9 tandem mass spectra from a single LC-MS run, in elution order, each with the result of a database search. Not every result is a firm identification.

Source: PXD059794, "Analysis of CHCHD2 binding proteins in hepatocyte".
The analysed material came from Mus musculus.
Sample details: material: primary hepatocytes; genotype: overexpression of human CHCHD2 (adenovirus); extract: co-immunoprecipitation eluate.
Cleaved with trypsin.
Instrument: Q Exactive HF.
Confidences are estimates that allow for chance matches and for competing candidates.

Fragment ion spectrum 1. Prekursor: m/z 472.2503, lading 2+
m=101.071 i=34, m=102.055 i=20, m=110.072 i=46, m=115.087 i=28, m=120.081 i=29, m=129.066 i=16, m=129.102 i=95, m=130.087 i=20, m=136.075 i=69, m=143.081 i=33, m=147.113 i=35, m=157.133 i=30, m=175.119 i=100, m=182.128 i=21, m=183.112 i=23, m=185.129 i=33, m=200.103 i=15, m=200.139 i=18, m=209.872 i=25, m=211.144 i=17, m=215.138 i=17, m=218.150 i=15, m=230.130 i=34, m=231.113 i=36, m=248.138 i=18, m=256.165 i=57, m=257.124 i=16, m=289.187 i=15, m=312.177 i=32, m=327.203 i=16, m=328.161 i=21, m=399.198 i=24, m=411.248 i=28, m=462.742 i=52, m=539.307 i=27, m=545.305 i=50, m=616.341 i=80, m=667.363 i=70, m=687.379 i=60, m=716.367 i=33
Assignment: QQAAGALER
Certainty: 95%
Calculated monoisotopic mass: 942.4883 Da | Explained intensity: 30% | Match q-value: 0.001 | Protein match: Short transient receptor potential channel 4 (Trpc4, Q9QUQ5) | Location: 870-878 | Protein's organism: Mus musculus | Observed mass: 942.486 Da | Order taken from the database: G5-E8
Annotation:
  101.07 a1
  102.06 immonium E
  175.12 y1
  200.10 int(AAG)
  257.12 b2
  328.16 b3
  399.20 b4
  545.31 y5
  616.34 y6
  687.38 y7

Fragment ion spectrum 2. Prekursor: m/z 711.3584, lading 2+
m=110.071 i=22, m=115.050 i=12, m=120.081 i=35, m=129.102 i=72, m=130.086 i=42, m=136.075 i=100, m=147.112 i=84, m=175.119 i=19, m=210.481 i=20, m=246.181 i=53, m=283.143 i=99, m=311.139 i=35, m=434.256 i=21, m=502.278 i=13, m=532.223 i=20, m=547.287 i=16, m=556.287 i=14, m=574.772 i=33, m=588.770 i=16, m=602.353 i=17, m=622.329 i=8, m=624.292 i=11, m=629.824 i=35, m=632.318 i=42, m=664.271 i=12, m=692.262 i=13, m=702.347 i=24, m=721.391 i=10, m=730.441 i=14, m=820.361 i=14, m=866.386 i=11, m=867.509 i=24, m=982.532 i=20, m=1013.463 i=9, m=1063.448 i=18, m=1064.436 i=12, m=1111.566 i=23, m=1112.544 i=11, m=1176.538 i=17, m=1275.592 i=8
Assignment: YFEDHKNEIVK
Certainty: 99%
Calculated monoisotopic mass: 1420.6987 Da | Explained intensity: 80% | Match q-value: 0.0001 | Protein match: Ras GTPase-activating-like protein IQGAP2 (Iqgap2, Q3UQ44) | Location: 746-756 | Protein's organism: Mus musculus | Observed mass: 1420.702 Da | Order taken from the database: N7-E8
Annotation:
  110.07 immonium H
  120.08 immonium F
  129.10 y1-H2O
  130.09 y1-NH3
  136.08 immonium Y
  147.11 y1
  246.18 y2
  283.14 a2
  311.14 b2
  434.26 y7++
  532.22 b8++
  547.29 y9-H2O++
  556.29 y9++
  588.77 b9++
  602.35 y5
  629.82 y10++
  664.27 a5
  692.26 b5
  702.35 p-H2O++
  730.44 y6
  820.36 b6
  867.51 y7
  982.53 y8
  1063.45 b8
  1111.57 y9
  1176.54 b9
  1275.59 b10

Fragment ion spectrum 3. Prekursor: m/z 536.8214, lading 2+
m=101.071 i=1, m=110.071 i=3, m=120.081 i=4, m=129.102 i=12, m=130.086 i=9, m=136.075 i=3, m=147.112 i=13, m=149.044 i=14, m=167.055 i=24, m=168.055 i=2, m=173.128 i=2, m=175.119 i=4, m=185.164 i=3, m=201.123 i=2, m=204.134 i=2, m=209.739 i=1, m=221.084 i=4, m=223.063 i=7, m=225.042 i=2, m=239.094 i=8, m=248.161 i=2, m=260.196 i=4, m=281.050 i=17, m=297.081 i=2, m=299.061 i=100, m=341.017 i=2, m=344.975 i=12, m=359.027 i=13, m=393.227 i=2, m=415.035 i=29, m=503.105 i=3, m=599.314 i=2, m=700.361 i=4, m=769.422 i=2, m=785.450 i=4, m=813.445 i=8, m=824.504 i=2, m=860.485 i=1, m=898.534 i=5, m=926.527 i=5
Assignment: LVDRDTLLK
Certainty: 90%
Calculated monoisotopic mass: 1071.6288 Da | Explained intensity: 21% | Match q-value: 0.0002 | Protein match: Cysteine--tRNA ligase, cytoplasmic (Cars1, Q9ER72) | Location: 724-732 | Protein's organism: Mus musculus | Observed mass: 1071.628 Da | Order taken from the database: L1-V2, D3-D5
Annotation:
  129.10 y1-H2O
  130.09 y1-NH3
  147.11 y1
  185.16 a2
  260.20 y2
  599.31 b5
  700.36 b6
  785.45 a7
  813.45 b7
  860.49 y7
  898.53 a8
  926.53 b8

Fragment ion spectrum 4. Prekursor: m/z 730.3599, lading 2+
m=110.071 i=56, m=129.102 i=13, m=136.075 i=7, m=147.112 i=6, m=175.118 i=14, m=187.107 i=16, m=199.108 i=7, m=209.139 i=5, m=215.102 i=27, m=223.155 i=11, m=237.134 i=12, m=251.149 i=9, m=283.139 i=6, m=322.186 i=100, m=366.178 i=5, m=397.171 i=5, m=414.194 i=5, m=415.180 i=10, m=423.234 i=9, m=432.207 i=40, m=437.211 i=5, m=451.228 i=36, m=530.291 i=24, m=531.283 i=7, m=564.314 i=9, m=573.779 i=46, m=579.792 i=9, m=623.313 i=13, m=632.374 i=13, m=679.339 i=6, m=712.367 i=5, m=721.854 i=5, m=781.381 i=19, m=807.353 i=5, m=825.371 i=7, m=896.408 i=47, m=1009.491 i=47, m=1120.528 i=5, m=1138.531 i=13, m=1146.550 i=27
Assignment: DVVHIDSEKDFR
Certainty: 99%
Calculated monoisotopic mass: 1458.7103 Da | Explained intensity: 76% | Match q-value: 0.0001 | Protein match: Protein disulfide-isomerase A5 (Pdia5, Q921X9) | Location: 150-161 | Protein's organism: Mus musculus | Observed mass: 1458.705 Da | Order taken from the database: D1-V2, S7-K9
Annotation:
  110.07 immonium H
  175.12 y1
  187.11 a2
  209.14 int(VH-CO)
  215.10 b2
  223.16 int(HI-CO)
  237.13 int(VH)
  251.15 int(HI)
  322.19 y2
  366.18 int(HID)
  423.23 a4
  437.21 y3
  451.23 b4
  564.31 b5
  573.78 y9++
  623.31 y10++
  679.34 b6
  781.38 y6
  896.41 y7
  1009.49 y8
  1120.53 b10-H2O
  1138.53 b10
  1146.55 y9

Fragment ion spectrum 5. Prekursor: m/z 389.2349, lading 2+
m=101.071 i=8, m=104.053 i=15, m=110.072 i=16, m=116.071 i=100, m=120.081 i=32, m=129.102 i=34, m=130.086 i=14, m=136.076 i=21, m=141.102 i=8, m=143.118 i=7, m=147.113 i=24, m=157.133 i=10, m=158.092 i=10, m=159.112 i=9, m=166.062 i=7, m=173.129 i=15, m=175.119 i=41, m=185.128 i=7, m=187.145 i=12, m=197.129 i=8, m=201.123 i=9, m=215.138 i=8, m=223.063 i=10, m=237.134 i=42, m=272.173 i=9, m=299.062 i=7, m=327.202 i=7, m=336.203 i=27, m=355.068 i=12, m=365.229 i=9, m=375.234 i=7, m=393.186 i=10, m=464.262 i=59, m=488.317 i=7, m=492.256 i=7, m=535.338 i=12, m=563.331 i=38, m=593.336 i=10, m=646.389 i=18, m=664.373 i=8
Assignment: VHVQVVP
Certainty: 99%
Calculated monoisotopic mass: 776.4545 Da | Explained intensity: 45% | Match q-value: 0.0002 | Protein match: Sulfite oxidase, mitochondrial (Suox, Q8R086) | Location: 540-546 | Protein's organism: Mus musculus | Observed mass: 776.455 Da | Order taken from the database: V1-H2
Annotation:
  101.07 immonium Q
  110.07 immonium H
  116.07 y1
  197.13 y2-H2O
  215.14 y2
  237.13 b2
  327.20 int(VQV)
  336.20 b3
  464.26 b4
  535.34 a5
  563.33 b5

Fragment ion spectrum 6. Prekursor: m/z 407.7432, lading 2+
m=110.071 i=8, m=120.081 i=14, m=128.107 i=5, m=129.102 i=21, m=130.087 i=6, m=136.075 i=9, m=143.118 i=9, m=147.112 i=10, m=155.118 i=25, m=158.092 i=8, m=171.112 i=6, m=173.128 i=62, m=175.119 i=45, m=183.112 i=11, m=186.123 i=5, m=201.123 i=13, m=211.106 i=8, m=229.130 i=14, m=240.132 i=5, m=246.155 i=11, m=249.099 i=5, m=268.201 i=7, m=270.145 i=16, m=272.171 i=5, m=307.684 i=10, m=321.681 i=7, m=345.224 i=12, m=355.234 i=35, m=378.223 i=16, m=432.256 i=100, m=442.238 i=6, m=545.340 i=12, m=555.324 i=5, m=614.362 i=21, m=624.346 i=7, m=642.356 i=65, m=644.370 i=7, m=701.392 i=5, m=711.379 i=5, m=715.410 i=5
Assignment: IQDLVAR
Certainty: 65%
Close rivals: [+42.0106]-KALDGLR, 5%
The fragments do not clearly separate these candidates.
Observed mass: 813.472 Da
Annotation (best match):
  158.09 y1-NH3
  175.12 y1
  229.13 y2-NH3
  246.16 y2
  345.22 y3
  555.32 y5-H2O
  701.39 y6

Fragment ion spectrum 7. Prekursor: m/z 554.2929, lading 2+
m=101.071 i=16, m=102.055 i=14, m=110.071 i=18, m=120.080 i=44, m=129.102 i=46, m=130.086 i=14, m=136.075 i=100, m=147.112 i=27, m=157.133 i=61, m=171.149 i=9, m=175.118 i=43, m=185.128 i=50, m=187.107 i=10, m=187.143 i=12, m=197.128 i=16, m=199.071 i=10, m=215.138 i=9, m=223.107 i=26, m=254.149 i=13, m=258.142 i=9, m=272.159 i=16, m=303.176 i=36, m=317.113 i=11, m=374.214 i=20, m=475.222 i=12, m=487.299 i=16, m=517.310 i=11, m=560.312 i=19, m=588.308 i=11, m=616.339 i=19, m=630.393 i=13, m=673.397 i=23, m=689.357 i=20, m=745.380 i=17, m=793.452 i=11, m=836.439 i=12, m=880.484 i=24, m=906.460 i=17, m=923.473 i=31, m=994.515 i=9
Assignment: IASTM[+15.9949]AKDVR
Certainty: 75%
Observed mass: 1106.571 Da
Annotation:
  157.13 a2
  175.12 y1
  185.13 b2
  254.15 b3-H2O
  272.16 b3
  517.31 y4
  836.44 y7
  923.47 y8
  994.52 y9

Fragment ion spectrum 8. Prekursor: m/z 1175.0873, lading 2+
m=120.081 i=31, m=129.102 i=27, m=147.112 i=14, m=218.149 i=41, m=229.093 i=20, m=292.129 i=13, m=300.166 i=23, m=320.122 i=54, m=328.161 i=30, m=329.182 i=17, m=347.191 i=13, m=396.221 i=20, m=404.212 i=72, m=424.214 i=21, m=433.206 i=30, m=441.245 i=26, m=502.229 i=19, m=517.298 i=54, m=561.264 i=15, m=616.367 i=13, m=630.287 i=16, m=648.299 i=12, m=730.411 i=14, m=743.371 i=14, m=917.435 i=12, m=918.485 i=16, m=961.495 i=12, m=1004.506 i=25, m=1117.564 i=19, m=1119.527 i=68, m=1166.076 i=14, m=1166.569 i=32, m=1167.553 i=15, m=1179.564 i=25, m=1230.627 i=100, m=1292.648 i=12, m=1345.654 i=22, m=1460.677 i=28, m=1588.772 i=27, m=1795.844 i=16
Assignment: GGNVLITDTWISMGQEDEKKK
Certainty: 90%
Calculated monoisotopic mass: 2348.1682 Da | Explained intensity: 26% | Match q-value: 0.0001 | Protein match: Ornithine transcarbamylase, mitochondrial (Otc, P11725) | Location: 256-276 | Protein's organism: Mus musculus | Observed mass: 2348.160 Da | Order taken from the database: G1-N3, T7-W10, S12-M13, G14-K20
Annotation:
  129.10 y1-H2O
  147.11 y1
  229.09 b3
  300.17 a4
  328.16 b4
  424.21 b5-NH3
  441.25 b5
  961.50 y8
  1166.08 p-H2O++
  1166.57 p-NH3++
  1179.56 y10
  1292.65 y11
  1795.84 y15
Probably co-isolated: NGFIQSLKDDPSQSTNVLGEAK [z=2] - y2 218.15, y3 347.19, y4 404.21, y5 517.30, y6 616.37, y7 730.41, y9 918.49, y12 1230.63, y13 1345.65, y14 1460.68, y15 1588.77

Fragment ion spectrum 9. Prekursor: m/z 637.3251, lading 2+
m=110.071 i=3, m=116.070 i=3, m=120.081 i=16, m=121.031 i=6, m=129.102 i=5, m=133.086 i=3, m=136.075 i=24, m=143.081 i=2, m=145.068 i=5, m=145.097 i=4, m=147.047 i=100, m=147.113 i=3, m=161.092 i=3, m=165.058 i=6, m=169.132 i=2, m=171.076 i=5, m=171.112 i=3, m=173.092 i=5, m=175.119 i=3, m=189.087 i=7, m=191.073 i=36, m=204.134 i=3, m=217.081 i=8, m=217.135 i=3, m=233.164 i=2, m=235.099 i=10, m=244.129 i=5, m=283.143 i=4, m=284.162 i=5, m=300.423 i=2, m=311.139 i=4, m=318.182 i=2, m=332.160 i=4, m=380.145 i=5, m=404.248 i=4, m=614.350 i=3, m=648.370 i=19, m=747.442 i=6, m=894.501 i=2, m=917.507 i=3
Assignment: TDYFVPFSLGK
Certainty: 99%
Calculated monoisotopic mass: 1272.6390 Da | Explained intensity: 31% | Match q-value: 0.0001 | Protein match: Cytochrome P450 2C44 (Cyp2c23, E9Q5K4) | Location: 426-436 | Protein's organism: Mus musculus | Observed mass: 1272.636 Da | Order taken from the database: T1-D2, P6-F7, S8-L9
Annotation:
  120.08 immonium F
  129.10 y1-H2O
  136.08 immonium Y
  147.11 y1
  189.09 a2
  204.13 y2
  217.08 b2
  332.16 int(PFS)
  380.15 b3
  404.25 y4
  648.37 y6
  747.44 y7
  894.50 y8